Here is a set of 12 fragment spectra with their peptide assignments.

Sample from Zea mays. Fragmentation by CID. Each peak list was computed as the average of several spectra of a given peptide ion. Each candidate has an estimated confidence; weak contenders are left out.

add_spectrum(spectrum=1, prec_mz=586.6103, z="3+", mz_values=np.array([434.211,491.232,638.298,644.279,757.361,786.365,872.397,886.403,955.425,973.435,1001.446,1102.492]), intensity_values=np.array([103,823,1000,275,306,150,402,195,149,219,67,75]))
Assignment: TSKPDDLESFFGMGAR 0.90
Modifications: none
Explained peaks: 434.211 = y4, 491.232 = y5 +G, 638.298 = y6 +F, 872.397 = y8 +SF, 1001.446 = y9 +E, 644.279 = b6, 757.361 = b7 +L, 886.403 = b8 +E, 973.435 = b9 +S, 955.425 = b9-H2O, 1102.492 = b10-H2O

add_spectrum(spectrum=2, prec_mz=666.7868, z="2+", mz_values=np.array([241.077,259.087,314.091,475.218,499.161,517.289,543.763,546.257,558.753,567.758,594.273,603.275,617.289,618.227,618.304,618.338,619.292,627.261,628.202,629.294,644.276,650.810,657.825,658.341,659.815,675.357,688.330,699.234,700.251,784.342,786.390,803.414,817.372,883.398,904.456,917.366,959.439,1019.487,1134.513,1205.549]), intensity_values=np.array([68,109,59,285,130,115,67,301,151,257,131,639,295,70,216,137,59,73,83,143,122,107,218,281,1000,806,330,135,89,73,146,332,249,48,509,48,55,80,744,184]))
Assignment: QEEEEAAAGQDR 0.90
Modifications: none
Explained peaks: 475.218 = y4, 546.257 = y5 +A, 617.289 = y6 +A, 688.330 = y7 +A, 817.372 = y8 +E, 241.077 = b2-NH3, 499.161 = b4-NH3, 628.202 = b5-NH3, 699.234 = b6-NH3

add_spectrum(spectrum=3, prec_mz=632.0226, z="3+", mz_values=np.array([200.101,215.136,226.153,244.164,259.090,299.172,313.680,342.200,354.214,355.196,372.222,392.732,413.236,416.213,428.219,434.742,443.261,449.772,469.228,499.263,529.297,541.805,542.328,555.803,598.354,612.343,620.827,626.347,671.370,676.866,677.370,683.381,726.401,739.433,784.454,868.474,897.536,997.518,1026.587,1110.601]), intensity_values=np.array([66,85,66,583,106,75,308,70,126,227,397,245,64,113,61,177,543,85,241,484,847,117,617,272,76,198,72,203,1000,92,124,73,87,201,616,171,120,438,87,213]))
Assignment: SKAEIPIEEILEVAQPK 0.99
Modifications: none; Protein match: Beta-amylase (BMY1, P55005); Protein positions: 458-474; Species: Zea mays
Explained peaks: 244.164 = y2 +PK, 372.222 = y3 +Q, 443.261 = y4 +A, 542.328 = y5 +V, 671.370 = y6 +E, 784.454 = y7 +L, 392.732 = y7^2, 897.536 = y8 +I, 1026.587 = y9 +E, 683.381 = y12^2 +PIE, 416.213 = b4, 529.297 = b5 +I, 626.347 = b6 +P, 313.680 = b6^2, 739.433 = b7 +I, 868.474 = b8 +E, 434.742 = b8^2, 997.518 = b9 +E, 499.263 = b9^2, 1110.601 = b10 +I, 555.803 = b10^2, 612.343 = b11^2 +L, 676.866 = b12^2 +E, 726.401 = b13^2 +V, 226.153 = y2-H2O, 354.214 = y3-H2O, 355.196 = y3-NH3, 598.354 = a6, 200.101 = internal AQ, 259.090 = internal EE, 299.172 = internal VAQ, 342.200 = internal LEV, 413.236 = internal LEVA, 428.219 = internal EVAQ, 469.228 = internal PIEE, 677.370 = b12^2 iso1

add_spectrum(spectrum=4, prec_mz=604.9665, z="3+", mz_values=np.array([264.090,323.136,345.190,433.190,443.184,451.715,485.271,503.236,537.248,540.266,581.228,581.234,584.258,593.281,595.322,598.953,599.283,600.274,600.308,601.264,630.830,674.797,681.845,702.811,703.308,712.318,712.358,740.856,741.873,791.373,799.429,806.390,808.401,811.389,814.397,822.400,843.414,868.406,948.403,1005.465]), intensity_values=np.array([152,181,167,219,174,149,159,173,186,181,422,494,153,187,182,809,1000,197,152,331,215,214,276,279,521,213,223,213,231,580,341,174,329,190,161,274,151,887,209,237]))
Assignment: QGQHFPLHGSEFGIMK 0.90
Modifications: none
Explained peaks: 595.322 = y5, 811.389 = y7 +SE, 868.406 = y8 +G, 1005.465 = y9 +H, 503.236 = y9^2, 681.845 = y12^2 +FPL, 814.397 = y14^2 +QH, 808.401 = b7, 433.190 = b4-H2O, 581.234 = b5-NH3, 791.373 = b7-NH3, 601.264 = b11-NH3^2, 674.797 = b12-NH3^2, 702.811 = b13-H2O^2, 703.308 = b13-NH3^2, 598.953 = p-H2O^3, 599.283 = p-NH3^3

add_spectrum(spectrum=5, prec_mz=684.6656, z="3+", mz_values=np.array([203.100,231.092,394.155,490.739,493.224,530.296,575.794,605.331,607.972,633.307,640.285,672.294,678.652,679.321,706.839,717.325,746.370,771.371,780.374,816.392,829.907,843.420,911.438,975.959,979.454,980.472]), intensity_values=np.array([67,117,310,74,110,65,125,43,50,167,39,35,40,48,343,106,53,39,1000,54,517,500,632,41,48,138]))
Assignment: TEYVFFDGLHPTDAVNAR 0.99
Modifications: none
Explained peaks: 530.296 = y5, 746.370 = y7 +TD, 843.420 = y8 +P, 980.472 = y9 +H, 490.739 = y9^2, 575.794 = y11^2 +GL, 633.307 = y12^2 +D, 706.839 = y13^2 +F, 780.374 = y14^2 +F, 829.907 = y15^2 +V, 911.438 = y16^2 +Y, 975.959 = y17^2 +E, 231.092 = b2 +TE, 394.155 = b3 +Y, 493.224 = b4 +V, 640.285 = b5 +F, 771.371 = y14-H2O^2, 203.100 = a2, 678.652 = p-H2O^3

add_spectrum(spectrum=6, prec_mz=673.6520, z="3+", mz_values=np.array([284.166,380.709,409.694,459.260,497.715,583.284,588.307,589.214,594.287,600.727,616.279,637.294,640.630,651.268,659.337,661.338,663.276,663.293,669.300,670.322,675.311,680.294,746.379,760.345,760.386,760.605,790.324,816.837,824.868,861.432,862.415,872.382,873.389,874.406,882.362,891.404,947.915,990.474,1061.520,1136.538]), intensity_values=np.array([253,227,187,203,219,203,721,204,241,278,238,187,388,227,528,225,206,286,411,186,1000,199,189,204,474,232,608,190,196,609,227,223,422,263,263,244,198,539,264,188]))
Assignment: QVFDGDQPAAETTAEAVNR 0.90
Modifications: none
Explained peaks: 459.260 = y4, 588.307 = y5 +E, 659.337 = y6 +A, 760.386 = y7 +T, 861.432 = y8 +T, 990.474 = y9 +E, 1061.520 = y10 +A, 790.324 = b7, 670.322 = y13-H2O^2

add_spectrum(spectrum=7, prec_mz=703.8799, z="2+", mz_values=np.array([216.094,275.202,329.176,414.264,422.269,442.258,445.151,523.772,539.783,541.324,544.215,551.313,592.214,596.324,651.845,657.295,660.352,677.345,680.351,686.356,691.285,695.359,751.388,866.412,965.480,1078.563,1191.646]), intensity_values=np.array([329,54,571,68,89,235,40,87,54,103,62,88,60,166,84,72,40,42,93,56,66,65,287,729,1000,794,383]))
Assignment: SQIIVDAEEFKK 0.99
Modifications: none
Explained peaks: 275.202 = y2 +KK, 422.269 = y3 +F, 551.313 = y4 +E, 680.351 = y5 +E, 751.388 = y6 +A, 866.412 = y7 +D, 965.480 = y8 +V, 1078.563 = y9 +I, 539.783 = y9^2, 1191.646 = y10 +I, 596.324 = y10^2, 660.352 = y11^2 +Q, 216.094 = b2 +SQ, 329.176 = b3 +I, 442.258 = b4 +I, 541.324 = b5 +V, 651.845 = y11-NH3^2, 414.264 = a4, 695.359 = p-NH3^2, 445.151 = internal DAEE

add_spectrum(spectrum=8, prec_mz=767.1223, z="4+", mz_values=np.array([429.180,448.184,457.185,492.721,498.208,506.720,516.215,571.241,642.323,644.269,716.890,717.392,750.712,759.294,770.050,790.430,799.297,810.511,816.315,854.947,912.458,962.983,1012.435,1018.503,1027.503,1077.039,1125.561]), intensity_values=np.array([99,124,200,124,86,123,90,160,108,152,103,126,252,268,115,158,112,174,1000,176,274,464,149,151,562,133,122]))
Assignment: SHGFSQDGPVETDEFMSFEKPTRPVLK 0.99
Modifications: none
Explained peaks: 810.511 = y7, 716.890 = y12^2, 790.430 = y13^2 +F, 854.947 = y14^2 +E, 912.458 = y15^2 +D, 962.983 = y16^2 +T, 642.323 = y16^3, 1027.503 = y17^2 +E, 1077.039 = y18^2 +V, 1125.561 = y19^2 +P, 750.712 = y19^3, 429.180 = b4, 516.215 = b5 +S, 644.269 = b6 +Q, 759.294 = b7 +D, 816.315 = b8 +G, 457.185 = b9^2 +P, 1012.435 = b10 +V, 506.720 = b10^2, 571.241 = b11^2 +E, 1018.503 = y17-H2O^2, 498.208 = b5-H2O, 799.297 = b8-NH3, 448.184 = b9-H2O^2, 717.392 = y12^2 iso1

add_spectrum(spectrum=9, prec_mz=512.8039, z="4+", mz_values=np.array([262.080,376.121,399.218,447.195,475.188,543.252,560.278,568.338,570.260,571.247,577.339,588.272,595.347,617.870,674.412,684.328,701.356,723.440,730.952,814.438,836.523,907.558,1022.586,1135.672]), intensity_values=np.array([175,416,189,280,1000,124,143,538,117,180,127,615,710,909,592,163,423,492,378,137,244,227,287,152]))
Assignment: TC[Carbamidomethyl]NVILIVLDAIKPITHK 0.99
Modifications: carbamidomethylation on C2
Explained peaks: 595.347 = y5, 723.440 = y6 +K, 836.523 = y7 +I, 907.558 = y8 +A, 1022.586 = y9 +D, 1135.672 = y10 +L, 568.338 = y10^2, 617.870 = y11^2 +V, 674.412 = y12^2 +I, 730.952 = y13^2 +L, 262.080 = b2 +TC[Carbamidomethyl], 376.121 = b3 +N, 475.188 = b4 +V, 588.272 = b5 +I, 701.356 = b6 +L, 814.438 = b7 +I, 577.339 = y5-H2O, 570.260 = b5-H2O, 571.247 = b5-NH3, 684.328 = b6-NH3, 447.195 = a4, 560.278 = a5, 399.218 = internal VLDA

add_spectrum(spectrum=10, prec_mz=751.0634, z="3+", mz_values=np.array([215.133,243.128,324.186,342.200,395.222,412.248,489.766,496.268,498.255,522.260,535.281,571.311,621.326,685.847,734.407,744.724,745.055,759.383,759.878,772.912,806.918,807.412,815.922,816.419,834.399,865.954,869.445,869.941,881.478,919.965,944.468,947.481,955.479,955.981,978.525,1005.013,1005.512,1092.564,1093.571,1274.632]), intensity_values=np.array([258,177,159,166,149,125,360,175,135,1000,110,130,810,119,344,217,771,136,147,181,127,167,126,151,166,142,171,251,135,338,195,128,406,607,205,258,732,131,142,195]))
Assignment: Q[Deamidated]LVATGKPESFGGPFLVPSYR 0.99
Modifications: deamidation on Q1
Explained peaks: 522.260 = y4, 621.326 = y5 +V, 734.407 = y6 +L, 881.478 = y7 +F, 978.525 = y8 +P, 489.766 = y8^2, 1092.564 = y10 +GG, 869.445 = y16^2, 919.965 = y17^2 +T, 955.479 = y18^2 +A, 1005.013 = y19^2 +V, 243.128 = b2 +Q[Deamidated]L, 342.200 = b3 +V, 571.311 = b6 +ATG, 685.847 = b14^2, 759.383 = b15^2 +F, 815.922 = b16^2 +L, 324.186 = b3-H2O, 395.222 = b4-H2O, 496.268 = b5-H2O, 498.255 = b10-NH3^2, 806.918 = b16-H2O^2, 807.412 = b16-NH3^2, 215.133 = a2, 745.055 = p-H2O^3, 759.878 = b15^2 iso1, 816.419 = b16^2 iso1, 869.941 = y16^2 iso1, 955.981 = y18^2 iso1, 1093.571 = y10 iso1

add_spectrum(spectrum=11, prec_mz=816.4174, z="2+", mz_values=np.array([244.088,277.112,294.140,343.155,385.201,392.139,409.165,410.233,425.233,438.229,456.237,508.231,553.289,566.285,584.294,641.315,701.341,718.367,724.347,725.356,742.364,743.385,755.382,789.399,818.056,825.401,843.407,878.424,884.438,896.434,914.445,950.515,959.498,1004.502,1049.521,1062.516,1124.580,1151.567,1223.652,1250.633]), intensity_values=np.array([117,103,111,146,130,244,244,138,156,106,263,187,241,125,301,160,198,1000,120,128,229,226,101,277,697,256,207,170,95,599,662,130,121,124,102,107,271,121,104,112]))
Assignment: SSPLAQGTTAPIVDQF 0.99
Modifications: none
Explained peaks: 294.140 = y2 +QF, 409.165 = y3 +D, 508.231 = y4 +V, 718.367 = y6 +PI, 789.399 = y7 +A, 385.201 = b4, 456.237 = b5 +A, 584.294 = b6 +Q, 641.315 = b7 +G, 742.364 = b8 +T, 843.407 = b9 +T, 914.445 = b10 +A, 1124.580 = b12 +PI, 1223.652 = b13 +V, 277.112 = y2-NH3, 392.139 = y3-NH3, 701.341 = y6-NH3, 438.229 = b5-H2O, 566.285 = b6-H2O, 724.347 = b8-H2O, 825.401 = b9-H2O, 896.434 = b10-H2O, 244.088 = internal DQ, 343.155 = internal VDQ, 410.233 = internal PLAQ, 425.233 = internal PIVD, 553.289 = internal PIVDQ

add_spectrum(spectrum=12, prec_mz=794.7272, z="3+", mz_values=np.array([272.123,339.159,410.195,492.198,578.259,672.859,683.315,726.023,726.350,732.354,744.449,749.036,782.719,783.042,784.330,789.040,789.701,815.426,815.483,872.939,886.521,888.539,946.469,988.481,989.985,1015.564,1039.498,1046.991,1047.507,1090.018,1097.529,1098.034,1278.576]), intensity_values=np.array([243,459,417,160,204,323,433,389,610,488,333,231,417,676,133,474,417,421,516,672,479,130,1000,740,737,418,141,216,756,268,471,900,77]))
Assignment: TSTNSFDDGLSEIEAALENLKK 0.99
Modifications: none
Explained peaks: 744.449 = y6, 815.483 = y7 +A, 886.521 = y8 +A, 1015.564 = y9 +E, 672.859 = y12^2 +SEI, 815.426 = y15^2 +DGL, 872.939 = y16^2 +D, 946.469 = y17^2 +F, 989.985 = y18^2 +S, 1097.529 = y20^2 +TN, 272.123 = b3-H2O, 789.040 = p-NH3^3, 1098.034 = y20^2 iso1